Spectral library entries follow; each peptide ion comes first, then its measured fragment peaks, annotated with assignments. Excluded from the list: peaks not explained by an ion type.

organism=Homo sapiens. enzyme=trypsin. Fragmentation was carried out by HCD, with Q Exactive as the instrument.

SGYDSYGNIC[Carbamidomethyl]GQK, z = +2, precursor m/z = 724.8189
101.072 99 imm Q
117.068 25 a2
129.104 147 y1-H2O
130.088 58 y1-NH3
136.077 999 imm Y
145.063 67 b2
147.115 120 y1
186.091 22 int. GQ
193.100 50 int. GY-CO
221.096 51 int. GY
233.094 20 int. SY-H2O
251.105 44 int. SY
258.150 25 y2-NH3
275.179 25 y2
279.100 135 int. YD
290.122 24 b3-H2O
308.127 100 b3
332.198 150 y3
336.122 55 int. GYD
346.124 35 int. C[Carbamidomethyl]GQ
366.132 43 int. YDS
405.145 41 b4-H2O
423.155 125 b4
492.228 266 y4
510.184 41 b5
605.314 100 y5
702.335 21 y6-NH3
719.354 89 y6
759.356 37 y7-NH3
776.381 499 y7
922.418 29 y8-NH3
939.445 264 y8
1026.480 282 y9
1124.494 37 y10-NH3
1141.512 265 y10
ID confidence: 0.99

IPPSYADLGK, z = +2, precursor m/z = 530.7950
84.082 101 imm K-NH3
86.097 522 imm L/I
87.100 21 imm L/I M+1
129.104 132 y1-H2O
130.087 44 y1-NH3
136.077 89 imm Y
147.114 131 y1
183.151 345 a2
185.095 30 int. PS
204.137 91 y2
211.146 227 b2
317.222 205 y3
425.724 225 y8++
432.247 47 y4
474.250 999 y9++
503.288 53 y5
534.225 117 int. PSYAD
631.275 124 int. PPSYAD
647.310 37 int. PSYADL
666.356 36 y6
744.370 34 b7
753.393 82 y7
832.437 35 y8-H2O
850.441 720 y8
947.489 67 y9
ID confidence: 0.99

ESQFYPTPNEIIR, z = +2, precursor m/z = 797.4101
120.082 89 imm F
136.077 110 imm Y
175.121 68 y1
199.073 40 b2-H2O
317.149 37 a3
327.133 242 b3-H2O
345.144 131 b3
474.204 73 b4-H2O
492.217 82 b4
637.263 28 b5-H2O
741.437 103 y6
788.408 29 precursor-H2O++
842.468 38 y7
921.509 30 y8-H2O
922.497 36 y8-NH3
939.537 999 y8
1102.598 229 y9
1249.676 104 y10
ID confidence: 0.99